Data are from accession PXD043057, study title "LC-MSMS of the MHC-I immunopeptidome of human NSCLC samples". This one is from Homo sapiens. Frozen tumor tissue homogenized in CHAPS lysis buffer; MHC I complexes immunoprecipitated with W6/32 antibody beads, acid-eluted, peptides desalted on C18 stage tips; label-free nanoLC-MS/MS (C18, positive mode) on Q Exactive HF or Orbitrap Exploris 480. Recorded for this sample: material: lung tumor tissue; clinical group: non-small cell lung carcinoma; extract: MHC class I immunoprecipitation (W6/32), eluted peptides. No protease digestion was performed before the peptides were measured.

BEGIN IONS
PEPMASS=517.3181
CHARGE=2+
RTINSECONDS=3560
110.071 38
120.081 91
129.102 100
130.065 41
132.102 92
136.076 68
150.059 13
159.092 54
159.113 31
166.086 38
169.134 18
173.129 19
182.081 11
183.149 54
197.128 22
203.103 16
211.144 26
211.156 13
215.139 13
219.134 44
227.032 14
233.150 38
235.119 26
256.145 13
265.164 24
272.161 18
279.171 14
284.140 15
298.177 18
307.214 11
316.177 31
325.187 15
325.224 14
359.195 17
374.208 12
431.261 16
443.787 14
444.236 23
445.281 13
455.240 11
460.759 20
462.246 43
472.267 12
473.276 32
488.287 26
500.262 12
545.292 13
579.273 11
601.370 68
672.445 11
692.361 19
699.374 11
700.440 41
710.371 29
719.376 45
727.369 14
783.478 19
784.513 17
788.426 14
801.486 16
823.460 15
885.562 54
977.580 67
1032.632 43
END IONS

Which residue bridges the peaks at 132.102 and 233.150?
The gap equals 101.048 and corresponds to threonine (T), which has a residue mass of 101.048.

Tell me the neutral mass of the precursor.
1032.622 Da, from (m/z − 1.00728) × 2.

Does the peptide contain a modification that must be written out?
No, there is none to report.

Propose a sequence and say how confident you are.
KPVYLVTTL, probability 99%

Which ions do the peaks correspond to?
132.102: y1 | 136.076: imm. Y | 601.370: b5 | 700.440: b6 | 233.150: y2 | 473.276: internal-PVYL | 488.287: b4 | 783.478: b7-H2O | 801.486: b7 | 325.224: b3 | 215.139: y2-H2O | 307.214: b3-H2O | 672.445: a6

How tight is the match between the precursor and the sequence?
The m/z calculates to 517.3182, so the error is -0.3 ppm.

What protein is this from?
Intermembrane lipid transfer protein VPS13A (VPS13A, Q96RL7), residues 946 to 954.

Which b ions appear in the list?
b3, b4, b5, b6 and b7.